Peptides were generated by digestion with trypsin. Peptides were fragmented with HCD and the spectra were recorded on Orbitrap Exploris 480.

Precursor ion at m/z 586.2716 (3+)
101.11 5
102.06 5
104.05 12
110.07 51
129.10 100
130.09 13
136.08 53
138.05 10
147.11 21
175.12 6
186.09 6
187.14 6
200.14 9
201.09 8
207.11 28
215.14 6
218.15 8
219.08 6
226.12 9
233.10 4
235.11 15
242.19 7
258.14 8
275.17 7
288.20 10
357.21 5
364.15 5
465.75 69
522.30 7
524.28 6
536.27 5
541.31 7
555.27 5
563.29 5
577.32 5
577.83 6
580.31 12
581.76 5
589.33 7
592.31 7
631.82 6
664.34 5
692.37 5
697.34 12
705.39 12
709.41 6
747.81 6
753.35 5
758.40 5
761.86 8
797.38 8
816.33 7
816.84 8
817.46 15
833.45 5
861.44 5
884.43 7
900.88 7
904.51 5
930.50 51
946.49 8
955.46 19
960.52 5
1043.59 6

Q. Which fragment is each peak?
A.
y(1) +K 147.11
y(2) +Q 275.17
y(5) +AKD 589.33
y(8) +TTL 904.51
y(11) 2+ +END 631.82
y(12) 2+ +M 697.34
y(13) 2+ +E 761.86
y(14) 2+ +A 797.38
b(2) +YA 235.11
b(3) +E 364.15
y(1)-H2O 129.10
y(1)-NH3 130.09
y(2)-NH3 258.14
y(13)-NH3 2+ 753.35
a(2) 207.11
K immonium 101.11
E immonium 102.06
M immonium 104.05
Y immonium 136.08

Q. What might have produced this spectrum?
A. YAEMENDTTLAKDQK
Confidence: 99%
Runners-up: none found
Probable second peptide in the scan: KLPQLTQSTR, charge 2, m/z 586.34; its peaks: y(1) 175.12, b(2) 242.19, y(5) 592.31, y(6) 705.39, y(7) 833.45, y(8) 930.50, y(9) 1043.59